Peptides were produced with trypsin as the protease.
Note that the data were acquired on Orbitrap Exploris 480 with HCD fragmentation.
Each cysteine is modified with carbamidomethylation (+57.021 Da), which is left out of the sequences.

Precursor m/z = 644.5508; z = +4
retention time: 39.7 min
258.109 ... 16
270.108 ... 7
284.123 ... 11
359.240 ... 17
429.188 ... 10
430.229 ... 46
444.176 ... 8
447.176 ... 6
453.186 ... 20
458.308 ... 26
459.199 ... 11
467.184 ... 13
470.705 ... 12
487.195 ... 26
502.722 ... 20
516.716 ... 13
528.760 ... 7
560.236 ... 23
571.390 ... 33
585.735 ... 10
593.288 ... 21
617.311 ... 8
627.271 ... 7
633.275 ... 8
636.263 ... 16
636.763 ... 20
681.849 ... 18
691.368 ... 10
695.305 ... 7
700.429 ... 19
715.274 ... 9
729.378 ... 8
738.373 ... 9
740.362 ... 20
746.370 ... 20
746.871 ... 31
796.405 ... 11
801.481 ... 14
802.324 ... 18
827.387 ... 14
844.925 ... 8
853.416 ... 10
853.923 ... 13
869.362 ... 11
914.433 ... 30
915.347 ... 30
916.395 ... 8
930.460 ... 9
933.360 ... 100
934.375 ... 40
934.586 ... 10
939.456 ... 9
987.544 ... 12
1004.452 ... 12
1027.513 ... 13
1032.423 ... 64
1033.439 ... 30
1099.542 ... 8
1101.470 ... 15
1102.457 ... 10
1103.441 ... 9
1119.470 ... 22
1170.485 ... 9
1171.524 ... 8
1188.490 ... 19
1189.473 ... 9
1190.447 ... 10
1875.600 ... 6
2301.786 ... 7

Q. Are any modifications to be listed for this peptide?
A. The answer is no.

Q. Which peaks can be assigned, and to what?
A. 933.360: b8; 1032.423: b9; 430.229: y4; 915.347: b8-H2O; 914.433: y8; 487.195: b4; 560.236: b10++; 1119.470: b10; 593.288: y5; 740.362: y6; 1188.490: b11-H2O; 802.324: b7; 1101.470: b10-H2O; 827.387: y7; 467.184: b8++; 1027.513: y9; 516.716: b9++; 459.199: a4; 284.123: internal-PDA; 715.274: b6; 633.275: internal-PMSMVS; 447.176: internal-PMSM

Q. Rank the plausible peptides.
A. YDAHPMSMVSSTVAALSSFYPDAK 0.99
Further peaks fit a co-eluting peptide: SKFTAPHFAFVEEVDATELVALR (4+, m/z 645.09): 359.240: y3; 458.308: y4; 571.390: y5; 801.481: y7; 987.544: y9